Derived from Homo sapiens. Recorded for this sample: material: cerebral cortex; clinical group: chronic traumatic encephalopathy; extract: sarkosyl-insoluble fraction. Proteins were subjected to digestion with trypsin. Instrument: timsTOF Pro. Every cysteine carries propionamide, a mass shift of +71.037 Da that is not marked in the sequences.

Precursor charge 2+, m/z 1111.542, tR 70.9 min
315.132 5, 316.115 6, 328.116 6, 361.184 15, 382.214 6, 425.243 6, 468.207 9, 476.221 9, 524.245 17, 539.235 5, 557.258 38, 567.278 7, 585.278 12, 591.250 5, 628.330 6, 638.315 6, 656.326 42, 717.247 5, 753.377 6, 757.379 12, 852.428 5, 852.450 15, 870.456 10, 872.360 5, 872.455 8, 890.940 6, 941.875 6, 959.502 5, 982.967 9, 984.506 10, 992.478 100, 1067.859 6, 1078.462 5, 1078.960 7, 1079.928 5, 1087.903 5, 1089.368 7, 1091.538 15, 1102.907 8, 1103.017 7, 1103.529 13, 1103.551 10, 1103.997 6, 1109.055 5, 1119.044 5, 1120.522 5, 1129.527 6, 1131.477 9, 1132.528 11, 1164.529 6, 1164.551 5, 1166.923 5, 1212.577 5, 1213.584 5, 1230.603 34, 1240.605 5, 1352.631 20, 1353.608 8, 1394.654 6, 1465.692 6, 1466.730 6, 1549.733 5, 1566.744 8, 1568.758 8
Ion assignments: 316.12: int AED | 361.18: y3 | 524.25: y4 | 557.26: b6 | 628.33: a7 | 638.32: b7-H2O | 656.33: b7 | 757.38: b8 | 852.45: b9-H2O | 870.46: b9 | 984.51: b10 | 992.48: y9 | 1091.54: y10 | 1103.02: prec-NH3++ | 1212.58: b12-H2O | 1213.58: b12-NH3 | 1230.60: b12 | 1352.63: y12 | 1465.69: y13 | 1549.73: y14-NH3 | 1566.74: y14
Putative peptide: GAEDALVTLNM(ox)VPGQSVYGER - 0.90
Modified residues: oxidation on M11; Chemical formula: C94H152N26O34S; Calculated mass: 2221.0685 Da; Share of listed intensity explained: 57%; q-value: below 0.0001; Protein match: RNA 2'-O-methyltransferase FBLL1 (FBLL1, A6NHQ2); Location: 113-133; Protein's organism: Homo sapiens; Observed mass: 2221.069 Da; Order not fixed by the main ion series: G1-L6, P13-V17, G19-R21